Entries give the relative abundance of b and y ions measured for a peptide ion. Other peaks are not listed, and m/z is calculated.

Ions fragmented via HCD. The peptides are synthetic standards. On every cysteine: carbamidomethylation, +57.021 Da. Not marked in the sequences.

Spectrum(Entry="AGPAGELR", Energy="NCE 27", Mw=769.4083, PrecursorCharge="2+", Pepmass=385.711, mz=[129.066,175.119,226.119,288.203,297.156,321.682,350.193,417.246,474.267,545.304,642.357,699.378], I=[4,3,10,4,2,100,11,3,45,46,11,3], assignment=["b2+","y1+","b3+","y2+","b4+","y6++","y7++","y3+","y4+","y5+","y6+","y7+"])

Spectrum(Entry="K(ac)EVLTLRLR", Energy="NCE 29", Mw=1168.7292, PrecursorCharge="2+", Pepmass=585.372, mz=[175.119,300.155,399.224,435.798,444.304,658.436,771.520,995.625], I=[73,57,57,100,12,61,22,41], assignment=["y1+","b2+","b3+","y7++","y3+","y5+","y6+","b8+"])

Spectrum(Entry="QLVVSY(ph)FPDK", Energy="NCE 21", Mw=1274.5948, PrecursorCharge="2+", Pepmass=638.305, mz=[147.113,242.150,341.218,359.193,440.287,468.199,506.261,517.733,527.319,574.275,749.291,836.323,917.417,935.391,1034.459,1147.543], I=[3,34,31,10,10,21,9,9,2,1,22,100,2,83,51,3], assignment=["y1+","b2+","b3+","y3+","b4+","y7++","y4+","y8++","b5+","y9++","y5+","y6+","b7+","y7+","y8+","y9+"])

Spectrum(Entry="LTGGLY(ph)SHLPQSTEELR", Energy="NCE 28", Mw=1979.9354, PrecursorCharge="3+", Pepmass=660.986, mz=[175.119,215.139,288.203,329.182,417.246,442.266,455.197,480.243,536.785,546.288,605.315,647.336,648.831,734.368,770.346,826.888,855.398,862.427,883.909,909.387,934.433,959.479,1022.471,1072.563,1209.622,1296.654], I=[2,15,4,2,2,1,3,16,2,1,2,2,5,6,17,7,15,2,100,6,33,48,2,7,2,2], assignment=["y1+","b2+","y2+","b4+","y3+","b5+","b8++","y8++","y9++","y4+","y10++","y5+","y11++","y6+","y12++","y13++","y14++","y7+","y15++","b8+","y16++","y8+","b9+","y9+","y10+","y11+"])

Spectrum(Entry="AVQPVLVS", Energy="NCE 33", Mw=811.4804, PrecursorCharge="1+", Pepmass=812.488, mz=[171.113,205.118,299.171,318.202,396.224,495.293,514.324,608.377,642.382,707.445], I=[45,5,100,15,29,30,86,47,5,14], assignment=["b2+","y2+","b3+","y3+","b4+","b5+","y5+","b6+","y6+","b7+"])

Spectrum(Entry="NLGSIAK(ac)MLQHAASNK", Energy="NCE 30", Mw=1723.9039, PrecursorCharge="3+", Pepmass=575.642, mz=[147.113,228.134,261.156,285.156,348.188,372.188,490.262,500.256,585.308,620.827,627.321,677.369,720.885,749.396,755.379,868.464,999.504,1169.609,1240.647], I=[18,43,6,10,8,3,14,3,13,39,17,13,42,100,6,15,21,5,10], assignment=["y1+","b2+","y2+","b3+","y3+","b4+","y5+","y9++","y10++","y11++","y6+","y12++","y13++","y14++","y7+","y8+","y9+","y10+","y11+"])

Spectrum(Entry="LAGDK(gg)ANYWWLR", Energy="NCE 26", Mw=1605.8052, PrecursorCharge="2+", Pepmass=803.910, mz=[175.119,185.128,242.150,288.203,357.177,474.282,599.315,625.825,660.362,670.352,683.339,711.849,747.368,784.395,823.425,937.468,947.458,1008.505,1133.537,1250.643,1319.617,1365.670,1422.691,1432.701], I=[29,14,5,25,11,45,24,24,47,19,16,100,74,9,31,51,19,68,14,19,9,4,16,9], assignment=["y1+","b2+","b3+","y2+","b4+","y3+","b5+","y8++","y4+","b6+","y9++","y10++","y11++","b7+","y5+","y6+","b8+","y7+","b9+","y8+","b10+","y9+","y10+","b11+"])

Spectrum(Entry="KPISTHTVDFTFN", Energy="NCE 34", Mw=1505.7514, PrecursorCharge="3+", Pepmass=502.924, mz=[133.061,226.155,280.129,332.692,339.239,383.216,432.751,490.264,527.319,563.798,614.322,664.378,765.425,864.494,979.521,1126.589,1227.637], I=[100,4,12,4,4,13,6,62,2,19,9,5,3,4,6,2,2], assignment=["y1+","b2+","y2+","b6++","b3+","b7++","b8++","b9++","b5+","b10++","b11++","b6+","b7+","b8+","b9+","b10+","b11+"])

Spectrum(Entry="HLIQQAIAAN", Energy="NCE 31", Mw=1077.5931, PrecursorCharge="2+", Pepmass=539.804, mz=[133.061,204.098,251.150,275.135,310.679,346.198,364.234,402.740,438.259,492.293,620.352,691.389,804.473,875.510,946.547], I=[39,10,5,8,34,85,6,39,15,9,29,100,39,24,5], assignment=["y1+","y2+","b2+","y3+","b5++","b6++","b3+","b7++","b8++","b4+","b5+","b6+","b7+","b8+","b9+"])